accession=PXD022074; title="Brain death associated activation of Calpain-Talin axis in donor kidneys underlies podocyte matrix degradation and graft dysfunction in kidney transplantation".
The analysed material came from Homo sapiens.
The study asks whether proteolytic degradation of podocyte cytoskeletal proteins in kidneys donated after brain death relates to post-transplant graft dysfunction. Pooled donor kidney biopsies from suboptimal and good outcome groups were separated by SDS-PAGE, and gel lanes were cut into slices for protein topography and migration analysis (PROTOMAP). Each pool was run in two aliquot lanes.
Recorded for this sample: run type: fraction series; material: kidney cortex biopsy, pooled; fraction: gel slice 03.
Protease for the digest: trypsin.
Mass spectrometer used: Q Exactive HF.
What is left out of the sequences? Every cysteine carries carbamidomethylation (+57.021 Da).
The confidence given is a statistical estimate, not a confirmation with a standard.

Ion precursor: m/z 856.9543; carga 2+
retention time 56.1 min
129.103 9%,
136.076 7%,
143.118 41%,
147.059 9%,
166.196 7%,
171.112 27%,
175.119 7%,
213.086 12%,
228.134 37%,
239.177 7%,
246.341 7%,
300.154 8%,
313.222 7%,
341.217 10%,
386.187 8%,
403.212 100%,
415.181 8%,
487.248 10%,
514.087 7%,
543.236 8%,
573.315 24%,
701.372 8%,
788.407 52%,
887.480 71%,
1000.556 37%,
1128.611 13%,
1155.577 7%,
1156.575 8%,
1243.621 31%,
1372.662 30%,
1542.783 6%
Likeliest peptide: AVGLEDQIVSQGIPMR
Assignment confidence: 0.99
Mods: none | Calculated mass: 1711.8927 Da | Mass error: +0.8 ppm | Cleavages seen: 11 of 15 | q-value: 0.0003 | Observed mass: 1711.894 Da | Residues the ladder does not order: A1-V2, E5-D6, G12-I13, P14-M15
Fragment matches:
  143.118 a2
  171.112 b2
  175.119 y1
  228.134 b3
  300.154 GLE internal
  313.222 a4
  341.217 b4
  386.187 y3-17
  403.212 y3
  415.181 GLED internal
  573.315 y5
  701.372 y6
  788.407 y7
  887.480 y8
  1000.556 y9
  1128.611 y10
  1542.783 y14